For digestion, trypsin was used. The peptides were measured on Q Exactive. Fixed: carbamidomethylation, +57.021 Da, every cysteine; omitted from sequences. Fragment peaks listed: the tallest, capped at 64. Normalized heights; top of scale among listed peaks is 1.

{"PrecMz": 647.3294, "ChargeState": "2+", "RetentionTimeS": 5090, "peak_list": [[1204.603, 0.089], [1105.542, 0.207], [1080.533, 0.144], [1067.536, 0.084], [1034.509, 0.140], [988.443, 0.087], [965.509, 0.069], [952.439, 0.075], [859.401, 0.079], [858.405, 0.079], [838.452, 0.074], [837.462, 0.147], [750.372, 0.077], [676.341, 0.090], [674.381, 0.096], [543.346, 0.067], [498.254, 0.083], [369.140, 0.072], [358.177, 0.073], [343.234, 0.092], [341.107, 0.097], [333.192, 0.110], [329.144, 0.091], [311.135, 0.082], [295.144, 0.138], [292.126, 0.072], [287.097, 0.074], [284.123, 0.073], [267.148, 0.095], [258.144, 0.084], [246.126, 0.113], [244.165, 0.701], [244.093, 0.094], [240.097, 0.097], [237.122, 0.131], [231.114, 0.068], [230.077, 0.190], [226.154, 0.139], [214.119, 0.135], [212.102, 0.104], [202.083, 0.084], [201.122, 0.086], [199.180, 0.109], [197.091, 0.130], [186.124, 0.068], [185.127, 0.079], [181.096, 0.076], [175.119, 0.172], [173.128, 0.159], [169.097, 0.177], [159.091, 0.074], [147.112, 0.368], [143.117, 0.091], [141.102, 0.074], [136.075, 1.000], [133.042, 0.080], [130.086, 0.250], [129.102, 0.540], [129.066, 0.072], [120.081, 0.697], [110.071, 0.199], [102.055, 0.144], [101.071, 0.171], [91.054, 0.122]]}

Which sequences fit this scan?
VNDGAYMSLVPK
Confidence: 0.99

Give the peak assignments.
129.102,y1-H2O+
130.086,y1-NH3+
136.075,immonium Y
147.112,y1+
186.124,a2+
197.091,b2-NH3+
214.119,b2+
226.154,y2-H2O+
244.093,int. DGA
244.165,y2+
287.097,int. NDG
292.126,int. GAY
311.135,b3-H2O+
329.144,b3+
343.234,y3+
369.140,b4-NH3+
543.346,y5+
674.381,y6+
837.462,y7+
965.509,y9+
1080.533,y10+

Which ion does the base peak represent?
You are looking at immonium Y at m/z 136.075, which corresponds to the immonium ion of tyrosine.

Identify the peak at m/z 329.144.
Identity of m/z 329.144: b3+ - the first 3 residues (VND), charge 1+.